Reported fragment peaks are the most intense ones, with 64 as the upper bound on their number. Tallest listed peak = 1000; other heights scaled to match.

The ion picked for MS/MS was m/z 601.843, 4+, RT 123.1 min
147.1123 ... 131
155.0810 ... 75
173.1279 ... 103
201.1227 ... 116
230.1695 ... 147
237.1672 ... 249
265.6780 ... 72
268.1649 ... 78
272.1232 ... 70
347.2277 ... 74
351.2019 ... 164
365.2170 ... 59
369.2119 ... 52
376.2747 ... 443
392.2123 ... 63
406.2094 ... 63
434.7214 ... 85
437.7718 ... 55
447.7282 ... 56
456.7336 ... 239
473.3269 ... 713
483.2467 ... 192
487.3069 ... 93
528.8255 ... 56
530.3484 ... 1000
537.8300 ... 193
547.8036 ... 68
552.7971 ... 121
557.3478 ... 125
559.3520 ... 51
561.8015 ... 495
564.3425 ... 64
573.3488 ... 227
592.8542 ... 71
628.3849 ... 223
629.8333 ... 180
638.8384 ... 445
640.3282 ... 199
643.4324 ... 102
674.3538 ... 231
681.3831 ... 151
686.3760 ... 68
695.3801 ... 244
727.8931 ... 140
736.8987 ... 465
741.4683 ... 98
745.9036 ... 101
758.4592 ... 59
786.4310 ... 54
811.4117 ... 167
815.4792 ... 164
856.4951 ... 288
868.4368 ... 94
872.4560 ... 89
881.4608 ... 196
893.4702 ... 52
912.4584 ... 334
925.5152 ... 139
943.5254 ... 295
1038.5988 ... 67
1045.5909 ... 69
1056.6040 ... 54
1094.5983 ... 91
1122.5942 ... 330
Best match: [TMT6plex]-SLEDHTPLPGITVGDIGPK[TMT6plex], 0.99
PTMs: a TMT 6/10/11-plex tag on the N-terminus and a TMT 6/10/11-plex tag on K19
Elemental formula: C102[13C]8H180N24[15N]2O33
Monoisotopic mass: 2403.3415 Da
Bond coverage: 13 of 18
Protein: Acyl-coenzyme A oxidase (ACOX2, A0ABI7YSE2)
Protein's organism: Felis catus
Measured neutral mass: 2403.343 Da
Residues whose order the peaks leave open: S1-D4, P7-L8, P9-G10
Fragment annotation:
mz,ion
376.2747,y1
473.3269,y2
237.1672,y2^2
530.3484,y3
265.6780,y3^2
643.4324,y4
758.4592,y5
815.4792,y6
674.3538,b4
811.4117,b5
406.2094,b5^2
912.4584,b6
456.7336,b6^2
1122.5942,b8
561.8015,b8^2
638.8384,b10^2
695.3801,b11^2
745.9036,b12^2
881.4608,b15^2
447.7282,b6-H2O^2
552.7971,b8-H2O^2
629.8333,b10-H2O^2
686.3760,b11-H2O^2
736.8987,b12-H2O^2
786.4310,b13-H2O^2
872.4560,b15-H2O^2
1094.5983,a8
155.0810,int PG
173.1279,int TV-CO
201.1227,int TV
268.1649,int LPG
272.1232,int VGD
365.2170,int PLPG
369.2119,int PGIT
230.1695,tag ion

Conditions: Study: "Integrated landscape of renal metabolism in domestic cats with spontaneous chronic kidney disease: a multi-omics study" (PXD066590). The sample was prepared from Felis catus. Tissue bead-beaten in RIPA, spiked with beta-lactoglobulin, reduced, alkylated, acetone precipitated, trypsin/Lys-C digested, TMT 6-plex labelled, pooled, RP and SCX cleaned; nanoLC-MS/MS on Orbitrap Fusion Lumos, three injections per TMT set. Recorded for this sample: material: kidney cortex. Digestion was done with trypsin. Instrument for these spectra: Orbitrap Fusion Lumos.